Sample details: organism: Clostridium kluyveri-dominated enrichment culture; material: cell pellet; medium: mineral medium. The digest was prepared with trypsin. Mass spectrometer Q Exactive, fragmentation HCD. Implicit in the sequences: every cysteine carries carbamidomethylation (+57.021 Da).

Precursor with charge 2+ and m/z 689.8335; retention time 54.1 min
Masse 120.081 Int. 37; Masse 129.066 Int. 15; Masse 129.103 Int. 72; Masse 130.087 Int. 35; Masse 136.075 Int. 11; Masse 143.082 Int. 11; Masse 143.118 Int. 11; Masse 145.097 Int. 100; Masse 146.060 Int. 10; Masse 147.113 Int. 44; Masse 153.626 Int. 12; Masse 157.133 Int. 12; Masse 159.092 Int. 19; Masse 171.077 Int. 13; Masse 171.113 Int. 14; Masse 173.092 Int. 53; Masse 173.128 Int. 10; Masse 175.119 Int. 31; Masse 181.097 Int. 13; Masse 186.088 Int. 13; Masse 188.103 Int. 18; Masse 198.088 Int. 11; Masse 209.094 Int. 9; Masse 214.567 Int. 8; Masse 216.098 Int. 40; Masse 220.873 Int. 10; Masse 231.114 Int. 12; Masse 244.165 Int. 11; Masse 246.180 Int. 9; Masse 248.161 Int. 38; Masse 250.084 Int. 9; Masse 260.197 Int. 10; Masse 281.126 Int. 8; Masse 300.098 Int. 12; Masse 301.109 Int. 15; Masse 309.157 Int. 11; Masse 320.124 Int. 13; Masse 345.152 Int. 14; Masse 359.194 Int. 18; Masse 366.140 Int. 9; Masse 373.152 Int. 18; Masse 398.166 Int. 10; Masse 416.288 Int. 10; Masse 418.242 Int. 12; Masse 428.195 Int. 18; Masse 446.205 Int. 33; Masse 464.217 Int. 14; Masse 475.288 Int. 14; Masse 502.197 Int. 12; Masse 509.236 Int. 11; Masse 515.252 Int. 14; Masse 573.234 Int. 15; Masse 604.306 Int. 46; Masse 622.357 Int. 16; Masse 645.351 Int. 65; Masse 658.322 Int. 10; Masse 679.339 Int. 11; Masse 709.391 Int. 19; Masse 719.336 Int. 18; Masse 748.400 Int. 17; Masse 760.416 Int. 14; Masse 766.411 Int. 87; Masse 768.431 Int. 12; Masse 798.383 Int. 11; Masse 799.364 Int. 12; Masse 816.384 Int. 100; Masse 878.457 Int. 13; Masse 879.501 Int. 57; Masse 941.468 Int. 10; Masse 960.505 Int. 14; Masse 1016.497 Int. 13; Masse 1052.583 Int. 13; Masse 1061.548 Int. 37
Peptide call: NTFTVPN[Deamidated]GESGVR
Conf.: 99%
Precursor mass error: -0.0 ppm
Explained intensity: 26%
Precursor neutral mass: 1377.652 Da
Fragment ions: y8 = 816.384 | y6 = 604.306 | b2 = 216.098 | immonium F = 120.081 | b4-H2O = 446.205 | y1 = 175.119 | a2 = 188.103 | y7 = 719.336 | b4 = 464.217 | b3-H2O = 345.152 | y10 = 1016.497 | y8-NH3 = 799.364 | y4 = 418.242 | b2-H2O = 198.088 | y8-H2O = 798.383